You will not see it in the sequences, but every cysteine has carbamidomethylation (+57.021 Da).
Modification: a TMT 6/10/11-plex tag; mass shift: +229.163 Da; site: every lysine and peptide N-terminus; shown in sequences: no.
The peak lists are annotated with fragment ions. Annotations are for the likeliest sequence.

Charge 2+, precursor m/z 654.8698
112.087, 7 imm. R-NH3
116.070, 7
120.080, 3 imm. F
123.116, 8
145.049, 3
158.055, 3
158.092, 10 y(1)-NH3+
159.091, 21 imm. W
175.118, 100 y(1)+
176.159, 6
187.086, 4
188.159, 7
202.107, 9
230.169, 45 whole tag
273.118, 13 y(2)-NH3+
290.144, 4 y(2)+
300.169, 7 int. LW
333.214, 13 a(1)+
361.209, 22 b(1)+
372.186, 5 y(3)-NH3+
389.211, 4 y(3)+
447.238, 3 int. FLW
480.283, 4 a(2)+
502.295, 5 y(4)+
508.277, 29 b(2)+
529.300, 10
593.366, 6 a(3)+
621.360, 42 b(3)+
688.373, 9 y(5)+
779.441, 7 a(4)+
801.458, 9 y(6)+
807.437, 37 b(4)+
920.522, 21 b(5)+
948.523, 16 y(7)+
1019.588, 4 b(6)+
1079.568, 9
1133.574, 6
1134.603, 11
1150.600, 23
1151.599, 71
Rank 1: MFLWLVDR, confident
PTMs: only the fixed ones | Molecular formula: C60[13C]4H98N13[15N]O13S | Calculated monoisotopic mass: 1307.7263 Da | Mass error: -1.0 ppm | Explained intensity: 71% | Cleavages seen: 7 of 7

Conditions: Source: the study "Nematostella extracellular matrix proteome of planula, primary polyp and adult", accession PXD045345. Biological source: Nematostella vectensis. Mesoglea decellularized with N-lauryl-sarcosinate and water washes; proteins solubilized in 1 M DTT at 90 °C, TCA precipitated, SP3 trypsin digestion, TMT10plex labelling pooled as TMT9plex, offline high pH RP fractionation, LC-MS/MS on Q Exactive. Sample conditions: material: decellularized mesoglea (extracellular matrix). Digestion of the proteins employed trypsin. Mass spectrometer: Q Exactive.